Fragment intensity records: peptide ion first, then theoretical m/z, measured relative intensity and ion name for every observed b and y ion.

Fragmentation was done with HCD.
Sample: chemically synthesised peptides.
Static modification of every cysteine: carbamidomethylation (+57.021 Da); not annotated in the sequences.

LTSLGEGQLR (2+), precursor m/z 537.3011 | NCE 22
175.119 6 y1
215.139 78 b2
288.203 6 y2
302.171 14 b3
330.177 1 y6²⁺
386.719 4 y7²⁺
415.255 12 b4
416.262 5 y3
430.235 35 y8²⁺
472.277 4 b5
473.283 30 y4
480.759 22 y9²⁺
601.319 5 b6
602.326 19 y5
658.341 1 b7
659.347 100 y6
772.431 19 y7
786.399 1 b8
859.463 82 y8
899.483 1 b9
960.511 10 y9

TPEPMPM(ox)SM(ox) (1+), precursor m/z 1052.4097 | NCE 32
166.053 1 y1
199.108 6 b2
253.085 7 y2
328.150 9 b3
400.121 3 y3
425.203 5 b4
497.173 100 y4
556.244 20 b5
628.214 4 y5
725.267 21 y6
800.332 2 b7
854.309 1 y7
887.364 6 b8
951.362 2 y8

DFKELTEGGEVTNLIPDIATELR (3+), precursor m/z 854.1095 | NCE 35
175.119 4 y1
263.103 1 b2
288.203 7 y2
391.198 2 b3
417.246 1 y3
457.751 16 y8²⁺
460.722 1 b8²⁺
489.232 1 b9²⁺
514.293 1 y9²⁺
518.293 5 y4
520.240 4 b4
553.754 3 b10²⁺
589.330 9 y5
603.288 2 b11²⁺
633.324 6 b5
653.812 4 b12²⁺
702.414 20 y6
710.833 2 b13²⁺
734.372 2 b6
767.375 8 b14²⁺
817.441 7 y7
863.415 2 b7
914.494 100 y8
920.436 1 b8
977.457 1 b9
1027.578 10 y9
1106.500 5 b10
1140.662 2 y10
1205.568 2 b11
1254.705 2 y11
1306.616 1 b12
1355.753 1 y12
1420.659 1 b13
1533.743 1 b14

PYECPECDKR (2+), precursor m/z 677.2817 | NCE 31
175.119 13 y1
261.123 47 b2
303.214 56 y2
390.166 41 b3
482.702 8 y7²⁺
547.224 11 y8²⁺
550.197 24 b4
628.755 29 y9²⁺
804.367 100 y6
964.398 62 y7
1051.350 17 b8
1093.440 70 y8
1256.503 12 y9

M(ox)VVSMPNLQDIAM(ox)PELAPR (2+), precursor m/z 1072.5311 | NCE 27
175.119 4 y1
247.111 28 b2
272.172 21 y2
343.209 13 y3
346.180 54 b3
433.212 21 b4
456.293 4 y4
564.252 13 b5
682.388 48 y6
775.348 2 b7
790.909 41 y14²⁺
829.424 11 y7
856.429 10 y15²⁺
888.432 5 b8
900.461 22 y8
949.479 5 y17²⁺
1013.545 9 y9
1016.490 3 b9
1128.572 16 y10
1244.601 2 b11
1256.630 13 y11
1315.638 4 b12
1369.714 8 y12
1462.674 4 b13
1483.757 4 y13
1580.810 100 y14
1711.851 10 y15
1798.883 17 y16

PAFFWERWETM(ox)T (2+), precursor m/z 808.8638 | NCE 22
169.097 55 b2
267.101 16 y2
316.166 58 b3
368.149 35 y3
463.234 44 b4
649.313 14 b5
675.817 15 b10²⁺
749.335 100 b11²⁺
778.356 49 b6
934.457 63 b7
1154.494 50 y8
1249.579 15 b9
1301.562 15 y9
1350.627 18 b10

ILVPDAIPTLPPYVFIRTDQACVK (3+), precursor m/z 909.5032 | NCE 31
136.075 1 imm Y
147.113 1 y1
227.175 44 b2
246.181 2 y2
326.244 4 b3
406.212 2 y3
477.249 2 y4
605.308 4 y5
609.361 5 b6
722.445 3 b7
798.914 3 y13²⁺
821.382 1 y7
847.440 58 y14²⁺
903.982 7 y15²⁺
954.506 3 y16²⁺
977.483 1 y8
1003.032 100 y17²⁺
1059.574 5 y18²⁺
1095.093 2 y19²⁺
1152.606 2 y20²⁺
1201.133 11 y21²⁺
1237.636 2 y10
1336.704 1 y11
1499.767 1 y12
1596.820 4 y13
1693.873 13 y14

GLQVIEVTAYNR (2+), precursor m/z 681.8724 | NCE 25
171.113 15 b2
175.119 3 y1
289.162 8 y2
299.171 85 b3
398.240 59 b4
426.714 1 y7²⁺
452.225 18 y3
483.256 1 y8²⁺
511.324 21 b5
523.262 26 y4
532.790 1 y9²⁺
596.820 11 y10²⁺
624.310 50 y5
640.366 12 b6
653.362 1 y11²⁺
723.378 44 y6
739.435 9 b7
840.483 5 b8
852.421 100 y7
911.520 2 b9
965.505 95 y8
1064.573 44 y9
1074.583 1 b10
1192.632 3 y10

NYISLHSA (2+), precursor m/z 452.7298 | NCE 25
177.087 5 y2
278.114 37 b2
314.146 28 y3
391.198 17 b3
427.230 10 y4
478.230 2 b4
514.262 70 y5
627.346 100 y6

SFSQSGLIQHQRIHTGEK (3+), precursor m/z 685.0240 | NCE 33
147.113 15 y1
235.108 47 b2
276.155 3 y2
322.140 8 b3
333.177 12 y3
434.225 28 y4
484.767 2 y8²⁺
553.297 14 y9²⁺
571.283 16 y5
617.326 14 y10²⁺
673.868 17 y11²⁺
684.367 60 y6
685.352 93 b12²⁺
730.410 8 y12²⁺
758.921 46 y13²⁺
802.437 100 y14²⁺
840.469 17 y7
866.466 13 y15²⁺
909.982 91 y16²⁺
953.980 3 b17²⁺
968.527 12 y8
1105.586 26 y9
1233.645 16 y10
1346.729 5 y11
1603.866 2 y14

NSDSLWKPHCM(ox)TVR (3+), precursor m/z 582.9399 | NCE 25
175.119 5 y1
202.082 49 b2
274.187 1 y2
317.109 11 b3
341.654 2 y5²⁺
375.235 1 y3
404.141 11 b4
410.184 3 y6²⁺
416.203 1 b7²⁺
458.710 33 y7²⁺
517.225 5 b5
522.270 3 y4
522.758 38 y8²⁺
533.259 5 b9²⁺
613.275 1 b10²⁺
615.797 76 y9²⁺
672.339 32 y10²⁺
682.301 6 y5
703.305 2 b6
715.855 69 y11²⁺
737.316 4 b12²⁺
773.369 100 y12²⁺
786.850 2 b13²⁺
816.885 30 y13²⁺
819.360 3 y6
916.413 29 y7
1044.508 2 y8

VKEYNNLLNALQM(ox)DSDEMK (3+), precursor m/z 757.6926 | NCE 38
147.113 100 y1
228.171 16 b2
278.153 92 y2
357.213 38 b3
374.685 12 b6²⁺
407.196 36 y3
522.223 41 y4
580.309 10 b10²⁺
609.255 83 y5
724.282 87 y6
748.362 83 b6
861.446 95 b7
871.317 66 y7
974.531 45 b8
999.376 37 y8
1088.573 16 b9
1297.540 10 y11

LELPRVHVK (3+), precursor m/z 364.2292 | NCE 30
147.113 30 y1
243.134 23 b2
246.181 15 y2
368.235 44 y6²⁺
424.777 81 y7²⁺
489.298 100 y8²⁺
735.462 27 y6
845.499 2 b7

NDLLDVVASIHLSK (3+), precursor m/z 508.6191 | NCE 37
147.113 15 y1
230.077 76 b2
234.145 17 y2
242.648 3 y4²⁺
342.706 5 y6²⁺
343.161 56 b3
347.229 20 y3
378.224 10 y7²⁺
427.758 11 y8²⁺
484.288 59 y4
571.272 7 b5
597.372 16 y5
684.404 48 y6
755.441 100 y7
854.509 52 y8
953.578 14 y9
1068.605 20 y10